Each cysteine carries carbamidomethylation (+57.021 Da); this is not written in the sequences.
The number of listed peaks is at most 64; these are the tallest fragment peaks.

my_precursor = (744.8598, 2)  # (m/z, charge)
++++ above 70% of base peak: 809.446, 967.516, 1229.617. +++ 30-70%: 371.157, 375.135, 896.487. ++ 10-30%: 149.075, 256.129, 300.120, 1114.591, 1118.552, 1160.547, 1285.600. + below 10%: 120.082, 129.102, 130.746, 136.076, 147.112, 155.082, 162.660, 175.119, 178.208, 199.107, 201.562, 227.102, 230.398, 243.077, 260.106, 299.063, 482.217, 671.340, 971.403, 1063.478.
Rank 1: MQDFASPGHVIMR
Probability: 99%
PTMs: none
Monoisotopic mass: 1487.7013 Da
Precursor mass error: +2.5 ppm
Explained intensity: 68%
Backbone bonds with an ion: 7 of 12
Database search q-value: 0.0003
Measured neutral mass: 1487.705 Da
Residues whose order the peaks leave open: M1-Q2, P7-H9, V10-M12
Fragment ions: Imm-F (120.08) | int(PG) (155.08) | y1 (175.12) | b2-NH3 (243.08) | int(ASP) (256.13) | b2 (260.11) | b3 (375.14) | y7 (809.45) | y8 (896.49) | y9 (967.52) | b9 (971.40) | y10 (1114.59) | y11 (1229.62)

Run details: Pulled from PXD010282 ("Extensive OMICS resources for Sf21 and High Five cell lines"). Species listed for the study: Spodoptera frugiperda and Trichoplusia ni. Experimental condition: strain: High Five; material: cells; extract: tryptic peptides, high pH reversed-phase prefractionated; method: MaxQuant Andromeda peak list, HCD FTMS. The digest was prepared with trypsin. Charge deconvolution was applied to those fragments whose charge was readable.